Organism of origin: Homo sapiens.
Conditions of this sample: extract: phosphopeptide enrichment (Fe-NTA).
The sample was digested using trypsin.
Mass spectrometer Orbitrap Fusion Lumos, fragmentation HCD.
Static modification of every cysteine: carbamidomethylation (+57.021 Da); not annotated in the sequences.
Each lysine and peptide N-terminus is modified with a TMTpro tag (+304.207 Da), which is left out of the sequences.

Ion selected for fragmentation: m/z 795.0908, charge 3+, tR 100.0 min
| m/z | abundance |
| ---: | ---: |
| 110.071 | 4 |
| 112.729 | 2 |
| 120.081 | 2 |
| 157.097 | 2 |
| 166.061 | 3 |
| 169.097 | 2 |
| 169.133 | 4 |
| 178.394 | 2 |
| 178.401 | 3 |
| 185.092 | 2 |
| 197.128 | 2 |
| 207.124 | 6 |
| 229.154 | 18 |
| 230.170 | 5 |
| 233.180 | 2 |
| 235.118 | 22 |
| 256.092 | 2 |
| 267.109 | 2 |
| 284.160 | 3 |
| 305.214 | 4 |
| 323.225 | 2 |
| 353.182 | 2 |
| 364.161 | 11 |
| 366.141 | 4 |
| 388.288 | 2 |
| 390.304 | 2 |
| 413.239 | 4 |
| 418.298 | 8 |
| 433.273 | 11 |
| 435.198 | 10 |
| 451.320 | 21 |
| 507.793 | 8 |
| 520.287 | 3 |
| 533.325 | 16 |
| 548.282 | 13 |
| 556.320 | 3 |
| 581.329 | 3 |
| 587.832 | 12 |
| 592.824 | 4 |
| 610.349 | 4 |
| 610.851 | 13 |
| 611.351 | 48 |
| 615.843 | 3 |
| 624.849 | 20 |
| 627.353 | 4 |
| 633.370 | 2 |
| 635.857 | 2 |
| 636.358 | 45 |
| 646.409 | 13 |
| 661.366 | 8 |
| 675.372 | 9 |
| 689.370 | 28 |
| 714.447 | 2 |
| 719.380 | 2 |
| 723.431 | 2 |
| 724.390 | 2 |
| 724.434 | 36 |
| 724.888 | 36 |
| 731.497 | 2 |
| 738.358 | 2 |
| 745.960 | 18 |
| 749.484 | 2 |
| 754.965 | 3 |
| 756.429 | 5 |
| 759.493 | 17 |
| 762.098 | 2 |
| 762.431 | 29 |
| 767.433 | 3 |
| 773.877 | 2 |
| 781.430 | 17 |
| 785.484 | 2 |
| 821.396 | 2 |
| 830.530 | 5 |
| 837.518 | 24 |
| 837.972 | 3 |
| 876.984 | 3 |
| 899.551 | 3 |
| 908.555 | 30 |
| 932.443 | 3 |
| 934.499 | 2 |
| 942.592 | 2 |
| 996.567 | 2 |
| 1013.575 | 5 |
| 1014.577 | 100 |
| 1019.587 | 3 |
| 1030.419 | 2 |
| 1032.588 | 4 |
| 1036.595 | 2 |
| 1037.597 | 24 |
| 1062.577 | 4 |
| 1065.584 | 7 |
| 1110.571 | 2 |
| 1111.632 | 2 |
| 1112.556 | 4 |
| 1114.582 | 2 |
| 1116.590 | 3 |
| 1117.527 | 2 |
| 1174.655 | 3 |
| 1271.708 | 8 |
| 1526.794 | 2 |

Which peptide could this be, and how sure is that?
- IDLLAS(+79.97)DPHEALICK [very strong]

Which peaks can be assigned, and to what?
110.07 imm(H), 207.12 internal PH-CO, 235.12 internal PH, 267.11 internal HE, 305.21 intact tag, 364.16 internal PHE, 390.30 a1, 413.24 internal DLLA, 418.30 b1, 435.20 internal PHEA, 451.32 y1, 533.33 b2, 548.28 internal PHEAL, 587.83 y7^2, 611.35 y2, 624.85 b9-H3PO4^2, 627.35 y8-H2O^2, 636.36 y8^2, 646.41 b3, 661.37 internal PHEALI, 689.37 b10-H3PO4^2, 724.43 y3, 724.89 b11-H3PO4^2, 731.50 a4, 738.36 b10^2, 759.49 b4, 762.43 precursor-H3PO4^3, 773.88 b11^2, 781.43 b12-H3PO4^2, 830.53 b5, 837.52 y4, 837.97 b13-H3PO4^2, 876.98 y13-H3PO4^2, 899.55 b6-H3PO4, 908.56 y5, 934.50 y14-H3PO4^2, 1014.58 b7-H3PO4, 1019.59 y6-H2O, 1037.60 y6, 1111.63 b8-H3PO4, 1112.56 b7, 1174.66 y7, 1271.71 y8, 1526.79 y11-H3PO4

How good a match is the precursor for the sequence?
The m/z calculates to 795.0911, so the error is -0.4 ppm.

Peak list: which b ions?
b1, b2, b3, b4, b5, b7, b10 and b11.

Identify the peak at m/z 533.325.
That's b2 at m/z 533.325, in other words the first 2 residues (ID), charge 1+.